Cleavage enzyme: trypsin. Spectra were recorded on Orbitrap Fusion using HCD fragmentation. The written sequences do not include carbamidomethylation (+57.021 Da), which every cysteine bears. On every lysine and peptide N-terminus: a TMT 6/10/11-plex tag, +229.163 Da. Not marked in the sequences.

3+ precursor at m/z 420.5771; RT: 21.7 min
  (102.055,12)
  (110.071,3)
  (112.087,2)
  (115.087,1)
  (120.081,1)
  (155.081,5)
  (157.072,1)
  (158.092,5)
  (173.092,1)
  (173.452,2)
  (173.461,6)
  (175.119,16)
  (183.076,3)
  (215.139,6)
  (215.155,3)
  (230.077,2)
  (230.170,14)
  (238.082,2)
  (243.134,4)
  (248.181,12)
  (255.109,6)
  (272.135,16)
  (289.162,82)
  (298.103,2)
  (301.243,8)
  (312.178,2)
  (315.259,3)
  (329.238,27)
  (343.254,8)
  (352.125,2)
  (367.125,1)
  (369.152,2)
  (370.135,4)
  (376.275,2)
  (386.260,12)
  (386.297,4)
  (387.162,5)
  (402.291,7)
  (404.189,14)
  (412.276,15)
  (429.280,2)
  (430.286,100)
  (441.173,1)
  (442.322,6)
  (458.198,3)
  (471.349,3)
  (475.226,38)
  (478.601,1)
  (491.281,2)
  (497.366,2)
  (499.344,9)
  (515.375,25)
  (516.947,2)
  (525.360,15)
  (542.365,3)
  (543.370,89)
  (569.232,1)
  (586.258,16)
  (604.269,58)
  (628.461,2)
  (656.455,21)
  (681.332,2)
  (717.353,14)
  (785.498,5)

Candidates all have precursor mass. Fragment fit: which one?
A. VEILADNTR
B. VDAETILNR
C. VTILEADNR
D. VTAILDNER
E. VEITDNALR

It's C: VTILEADNR. Matched b and y ions per candidate: 2 for A, 3 for B, 11 for C, 3 for D and 2 for E.

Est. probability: 99%
Interpreted peaks: 102.06 [imm E], 112.09 [imm R-NH3], 158.09 [y1-NH3], 175.12 [y1], 215.14 [internal TI], 230.08 [internal DN], 230.17 [cleaved tag], 243.13 [internal LE], 272.14 [y2-NH3], 289.16 [y2], 301.24 [a1], 329.24 [b1], 387.16 [y3-NH3], 402.29 [a2], 404.19 [y3], 412.28 [b2-H2O], 430.29 [b2], 458.20 [y4-NH3], 475.23 [y4], 515.38 [a3], 525.36 [b3-H2O], 543.37 [b3], 586.26 [y5-H2O], 604.27 [y5], 628.46 [a4], 656.46 [b4], 717.35 [y6], 785.50 [b5]